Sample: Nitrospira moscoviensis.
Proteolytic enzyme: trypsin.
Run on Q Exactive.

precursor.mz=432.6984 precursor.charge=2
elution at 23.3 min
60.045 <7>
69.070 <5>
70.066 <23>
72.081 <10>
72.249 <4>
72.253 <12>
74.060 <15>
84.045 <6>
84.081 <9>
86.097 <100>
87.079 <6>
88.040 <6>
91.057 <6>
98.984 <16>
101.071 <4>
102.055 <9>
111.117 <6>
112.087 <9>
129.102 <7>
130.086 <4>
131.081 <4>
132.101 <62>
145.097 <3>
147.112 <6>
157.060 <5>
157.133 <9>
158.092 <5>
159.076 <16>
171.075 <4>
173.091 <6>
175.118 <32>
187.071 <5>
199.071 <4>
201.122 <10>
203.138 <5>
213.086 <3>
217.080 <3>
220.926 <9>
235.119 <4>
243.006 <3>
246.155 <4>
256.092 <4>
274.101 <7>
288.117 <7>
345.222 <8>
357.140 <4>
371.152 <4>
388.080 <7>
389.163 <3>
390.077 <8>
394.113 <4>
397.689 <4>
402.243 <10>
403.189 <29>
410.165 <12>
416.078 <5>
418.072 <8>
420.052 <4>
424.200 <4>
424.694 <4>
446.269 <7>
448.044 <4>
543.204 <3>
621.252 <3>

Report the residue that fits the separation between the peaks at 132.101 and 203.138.
The gap is 71.037, which matches alanine (A), residue mass 71.037.

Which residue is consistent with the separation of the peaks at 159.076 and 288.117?
The step is 129.041; glutamate (E) has residue mass 129.043 and matches it.

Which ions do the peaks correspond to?
132.101 is y1 +L | 203.138 is y2 +A | 159.076 is b2 +TG | 288.117 is b3 +E | 389.163 is b4 +T | 371.152 is b4-H2O | 543.204 is b6-H2O | 74.060 is a1 | 131.081 is a2 | 256.092 is internal TGD-H2O | 274.101 is internal TGD | 84.045 is immonium E-H2O | 86.097 is immonium L/I | 88.040 is immonium D | 102.055 is immonium E

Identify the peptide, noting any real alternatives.
TGETGDTAL
Match confidence: very strong, 98%

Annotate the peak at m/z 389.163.
What appears at m/z 389.163 is b4, namely the first 4 residues (TGET), charge 1+.

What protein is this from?
Nitrogen regulatory protein PII (glnB, A0A0K2G9Q0), residues 104 to 112.